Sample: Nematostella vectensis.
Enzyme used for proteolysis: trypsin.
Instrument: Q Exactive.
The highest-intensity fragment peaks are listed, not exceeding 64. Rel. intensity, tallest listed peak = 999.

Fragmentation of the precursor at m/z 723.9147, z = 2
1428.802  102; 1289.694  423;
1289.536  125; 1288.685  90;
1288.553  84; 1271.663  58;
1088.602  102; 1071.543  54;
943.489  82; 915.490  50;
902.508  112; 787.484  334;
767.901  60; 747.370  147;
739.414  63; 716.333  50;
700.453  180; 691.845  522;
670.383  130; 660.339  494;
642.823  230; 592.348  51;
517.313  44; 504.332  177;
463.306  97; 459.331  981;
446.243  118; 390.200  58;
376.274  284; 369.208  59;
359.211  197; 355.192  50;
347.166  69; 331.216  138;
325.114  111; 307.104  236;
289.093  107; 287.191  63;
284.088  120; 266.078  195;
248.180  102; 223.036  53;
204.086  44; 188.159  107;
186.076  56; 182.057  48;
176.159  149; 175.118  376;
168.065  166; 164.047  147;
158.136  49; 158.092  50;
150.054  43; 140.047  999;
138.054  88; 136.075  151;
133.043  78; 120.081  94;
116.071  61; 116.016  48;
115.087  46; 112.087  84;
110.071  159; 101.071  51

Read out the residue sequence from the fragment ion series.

Precursor: m/z 723.9147; charge: 2+; neutral mass: 1445.815 Da.

Start at 19.018 (water plus a proton) and follow the y series from the C-terminus:
y1 376.274: +357.256 = K(+229.16)
y2 504.332: +128.058 = Q
y4 700.453: +196.121 = possibly P + V
y5 787.484: +87.031 = S
y6 902.508: +115.024 = D
y ion 1088.602: +186.094 = possibly W, or S + V
Subtract the last y ion from the whole peptide (MH+): 358.22 = E with the terminal +229.16

b-ion series, N-terminus onward, starting at 1.007 (a proton):
b1 359.211: +358.204 = E with the terminal +229.16
b2 446.243: +87.032 = S
b4 660.339: +214.096 = possibly D + V
b5 747.370: +87.031 = S
b7 943.489: +196.119 = possibly P + V
b8 1071.543: +128.054 = Q
End of the b ladder to MH+ - H2O: 357.27 = K(+229.16)

From b 446.243, y 902.508 and the neutral mass: 99.08 = V

Partial sequence: (+229.16)-ESVDS[196.119 Da]QK(+229.16).

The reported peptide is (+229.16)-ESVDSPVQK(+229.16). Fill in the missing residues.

PV accounts for the 196.119 gap (calc. 196.121).
The whole peptide comes to 1445.813 Da, against 1445.815 measured.

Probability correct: 0.99
Marked peaks: Q immonium at 101.071, a1 at 331.216, b1 at 359.211, y1 at 376.274, b2 at 446.243, y2 at 504.332, a3 at 517.313, b4 at 660.339, y4 at 700.453, b5 at 747.370, y5 at 787.484, y6 at 902.508, a7 at 915.490, b7 at 943.489, b8 at 1071.543, y8 at 1088.602